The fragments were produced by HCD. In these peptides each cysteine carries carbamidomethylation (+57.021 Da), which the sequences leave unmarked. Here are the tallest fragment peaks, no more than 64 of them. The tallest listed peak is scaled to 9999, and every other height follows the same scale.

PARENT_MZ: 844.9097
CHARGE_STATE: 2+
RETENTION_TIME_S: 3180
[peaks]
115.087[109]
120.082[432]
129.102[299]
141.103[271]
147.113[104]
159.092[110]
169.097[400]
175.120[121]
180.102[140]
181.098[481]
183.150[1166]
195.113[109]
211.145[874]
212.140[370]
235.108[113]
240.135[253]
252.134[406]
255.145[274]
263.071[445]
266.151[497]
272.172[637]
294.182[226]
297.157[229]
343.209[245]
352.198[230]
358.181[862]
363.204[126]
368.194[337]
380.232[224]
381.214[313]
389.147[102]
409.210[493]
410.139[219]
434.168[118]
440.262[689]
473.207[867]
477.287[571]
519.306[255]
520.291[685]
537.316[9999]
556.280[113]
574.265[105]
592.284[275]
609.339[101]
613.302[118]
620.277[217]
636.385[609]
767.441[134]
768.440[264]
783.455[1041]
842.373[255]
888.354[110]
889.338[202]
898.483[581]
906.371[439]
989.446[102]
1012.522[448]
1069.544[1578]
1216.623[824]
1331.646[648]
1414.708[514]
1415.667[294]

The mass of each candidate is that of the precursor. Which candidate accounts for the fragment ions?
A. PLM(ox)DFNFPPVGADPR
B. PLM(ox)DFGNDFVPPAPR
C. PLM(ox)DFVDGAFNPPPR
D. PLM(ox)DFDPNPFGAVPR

B, peptide PLM(ox)DFGNDFVPPAPR.

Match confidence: 99%
Peak annotations: imm. F (120.082); PA-CO internal (141.103); PA internal (169.097); y1 (175.120); a2 (183.150); PP internal (195.113); b2 (211.145); y2-NH3 (255.145); M(ox)D internal (263.071); PPA internal (266.151); y2 (272.172); b3-CH4SO (294.182); y3 (343.209); b3 (358.181); PPAP internal (363.204); b4-CH4SO (409.210); M(ox)DF internal (410.139); DFGN internal (434.168); y4 (440.262); b4 (473.207); y5-NH3 (520.291); y5 (537.316); b5-CH4SO (556.280); a5 (592.284); b6-CH4SO (613.302); b5 (620.277); y6 (636.385); y7 (783.455); b8-CH4SO (842.373); b8-H2O (888.354); b8-NH3 (889.338); y8 (898.483); b8 (906.371); b9-CH4SO (989.446); y9 (1012.522); y10 (1069.544); y11 (1216.623); y12 (1331.646)